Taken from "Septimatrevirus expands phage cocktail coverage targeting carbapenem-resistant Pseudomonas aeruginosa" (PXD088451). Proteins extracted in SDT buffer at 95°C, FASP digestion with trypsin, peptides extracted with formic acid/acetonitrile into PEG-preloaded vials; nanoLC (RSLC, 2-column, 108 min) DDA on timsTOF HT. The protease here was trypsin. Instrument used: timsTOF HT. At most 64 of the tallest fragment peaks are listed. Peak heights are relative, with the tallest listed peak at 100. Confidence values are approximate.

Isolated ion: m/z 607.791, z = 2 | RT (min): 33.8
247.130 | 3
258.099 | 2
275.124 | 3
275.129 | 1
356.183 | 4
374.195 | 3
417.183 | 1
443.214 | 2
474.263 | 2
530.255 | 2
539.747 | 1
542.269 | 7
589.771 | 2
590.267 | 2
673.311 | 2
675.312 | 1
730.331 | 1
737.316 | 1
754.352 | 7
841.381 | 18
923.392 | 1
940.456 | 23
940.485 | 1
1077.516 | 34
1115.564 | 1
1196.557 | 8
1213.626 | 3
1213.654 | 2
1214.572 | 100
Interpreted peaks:
| m/z | ion |
|---|---|
| 542.269 | y4 |
| 754.352 | y6 |
| 841.381 | y7 |
| 940.456 | y8 |
| 1077.516 | y9 |
| 275.124 | b2 |
| 374.195 | b3 |
| 673.311 | b6 |
| 730.331 | b7 |
| 737.316 | y6-NH3 |
| 530.255 | y9-H2O++ |
| 356.183 | b3-H2O |
| 443.214 | b4-H2O |
| 247.130 | a2 |
| 1214.572 | precursor |
Best match: HHVSPDGFYR - confident
PTMs: none
Calculated monoisotopic mass: 1213.5629 Da
Backbone bonds with an ion: 6 of 9
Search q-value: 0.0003
Neutral mass: 1213.567 Da
Stretches of unproven order: P5-D6, F8-R10